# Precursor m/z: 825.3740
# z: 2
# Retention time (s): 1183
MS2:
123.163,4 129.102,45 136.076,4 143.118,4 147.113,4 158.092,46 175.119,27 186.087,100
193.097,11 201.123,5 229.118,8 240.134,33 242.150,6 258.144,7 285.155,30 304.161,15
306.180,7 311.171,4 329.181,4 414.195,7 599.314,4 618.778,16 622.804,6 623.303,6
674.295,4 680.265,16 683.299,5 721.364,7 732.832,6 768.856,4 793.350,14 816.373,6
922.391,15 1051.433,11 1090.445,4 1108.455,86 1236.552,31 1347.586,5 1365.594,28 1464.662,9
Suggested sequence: (cam)-GAVEKGEELSC(cam)EER 0.75; alternatively something else 0.25
Marked peaks:
158.092	a2
175.119	y1
186.087	b2
201.123	int(LS)
229.118	int(VE)
240.134	int(EK-18)
258.144	int(EK)
285.155	b3
304.161	y2
414.195	b4
599.314	b6
618.778	y10^2
674.295	y11-18^2
680.265	y5
683.299	y11^2
732.832	y12^2
793.350	y6
816.373	prec-18^2
922.391	y7
1051.433	y8
1090.445	y9-18
1108.455	y9
1236.552	y10
1347.586	y11-18
1365.594	y11
1464.662	y12

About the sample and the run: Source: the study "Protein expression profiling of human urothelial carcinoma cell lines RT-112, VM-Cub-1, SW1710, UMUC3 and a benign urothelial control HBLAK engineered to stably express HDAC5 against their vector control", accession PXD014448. The sample derives from Homo sapiens. Cells lysed in urea/thiourea/CHAPS buffer, proteins stacked in acrylamide gel, in-gel trypsin digestion; label-free LC-MS on Ultimate 3000 RSLC with 2 h gradient and Q Exactive Plus, data-dependent top10; MaxQuant LFQ. Sample details: strain: VM-CUB-1; material: cultured cells; genotype: empty vector control; health: urothelial carcinoma; medium: DMEM GlutaMAX with 10% fetal calf serum. Protease for the digest: trypsin. Fragmentation by HCD.